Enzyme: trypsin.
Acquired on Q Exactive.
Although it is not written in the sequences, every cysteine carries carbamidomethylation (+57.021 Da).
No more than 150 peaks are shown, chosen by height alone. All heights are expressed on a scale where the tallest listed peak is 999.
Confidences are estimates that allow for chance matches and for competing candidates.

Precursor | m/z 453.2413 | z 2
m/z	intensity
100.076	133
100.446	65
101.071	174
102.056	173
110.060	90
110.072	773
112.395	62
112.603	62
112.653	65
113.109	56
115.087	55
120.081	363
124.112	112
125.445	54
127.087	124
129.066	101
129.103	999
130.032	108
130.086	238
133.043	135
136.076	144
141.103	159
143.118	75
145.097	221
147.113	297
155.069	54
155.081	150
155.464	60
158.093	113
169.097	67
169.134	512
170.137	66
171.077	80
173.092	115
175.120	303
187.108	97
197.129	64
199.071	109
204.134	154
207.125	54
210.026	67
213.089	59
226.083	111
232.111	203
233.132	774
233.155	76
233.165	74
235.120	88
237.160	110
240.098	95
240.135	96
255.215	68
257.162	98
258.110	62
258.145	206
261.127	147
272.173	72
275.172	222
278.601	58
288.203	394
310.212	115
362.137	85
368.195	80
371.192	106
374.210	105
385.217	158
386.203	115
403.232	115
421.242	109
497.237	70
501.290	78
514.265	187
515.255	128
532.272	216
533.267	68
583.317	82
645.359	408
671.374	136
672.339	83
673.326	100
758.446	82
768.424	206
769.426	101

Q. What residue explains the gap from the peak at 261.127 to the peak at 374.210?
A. A gap of 113.083 fits leucine or isoleucine (L/I), residue mass 113.084.

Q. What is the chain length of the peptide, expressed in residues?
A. Residues: 7.

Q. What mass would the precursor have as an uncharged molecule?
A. The value is 904.468 Da, the product of (m/z − 1.00728) and 2.

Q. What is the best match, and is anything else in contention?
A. M[Oxidation]LLEQQK
Match probability: 99%
Lower-ranked matches: nothing close

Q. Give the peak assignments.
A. 129.103 -> y1-H2O, 233.132 -> a2, 645.359 -> y5, 147.113 -> y1, 130.086 -> y1-NH3, 275.172 -> y2, 532.272 -> y4, 258.145 -> y2-NH3, 514.265 -> y4-H2O, 101.071 -> immonium Q, 102.056 -> immonium E, 385.217 -> y3-H2O, 261.127 -> b2, 310.212 -> b3-CH4SO, 386.203 -> y3-NH3, 403.232 -> y3, 421.242 -> p-CH4SO^2, 371.192 -> int(LEQ), 374.210 -> b3, 257.162 -> y2-H2O, 758.446 -> y6, 197.129 -> b2-CH4SO

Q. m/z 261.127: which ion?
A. The identity of the m/z 261.127 peak is b2: the first 2 residues (ML), charge 1+.

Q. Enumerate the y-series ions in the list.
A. y1, y2, y3, y4, y5 and y6.